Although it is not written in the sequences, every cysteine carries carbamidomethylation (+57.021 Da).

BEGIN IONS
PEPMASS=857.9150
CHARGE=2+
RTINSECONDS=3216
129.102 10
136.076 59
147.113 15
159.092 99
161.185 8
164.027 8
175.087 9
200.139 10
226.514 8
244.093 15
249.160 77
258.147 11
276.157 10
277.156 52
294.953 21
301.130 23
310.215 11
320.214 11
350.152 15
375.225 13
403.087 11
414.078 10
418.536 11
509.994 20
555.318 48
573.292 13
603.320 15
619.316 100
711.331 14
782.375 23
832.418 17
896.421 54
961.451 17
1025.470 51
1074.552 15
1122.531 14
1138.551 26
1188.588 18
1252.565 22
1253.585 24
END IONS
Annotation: y1 at 147.113 | y2 at 276.157 | y3 at 375.225 | y5 at 619.316 | y6 at 782.375 | y7 at 896.421 | y8 at 1025.470 | y9 at 1138.551 | b2 at 277.156 | y1-H2O at 129.102 | y2-H2O at 258.147 | y5-CH4SO at 555.318 | y7-CH4SO at 832.418 | y9-CH4SO at 1074.552 | y10-CH4SO at 1188.588 | y11-NH3^2 at 711.331 | a2 at 249.160 | EN internal at 244.093 | WN internal at 301.130 | YW internal at 350.152 | immonium Y at 136.076 | immonium W at 159.092
Likeliest peptide: IYWNLENYPM[+15.9949]VEK
Match probability: 99%
Modified residues: oxidation on M10; Chemical formula: C80H115N17O23S; Calculated monoisotopic mass: 1713.8072 Da; Explained intensity: 76%; Bonds covered: 9 of 12; Measured neutral mass: 1713.815 Da; Order not fixed by the main ion series: I1-Y2, W3-N4, P9-M10

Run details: Origin (species): Homo sapiens. The digestion used trypsin. The spectra were recorded with HCD fragmentation.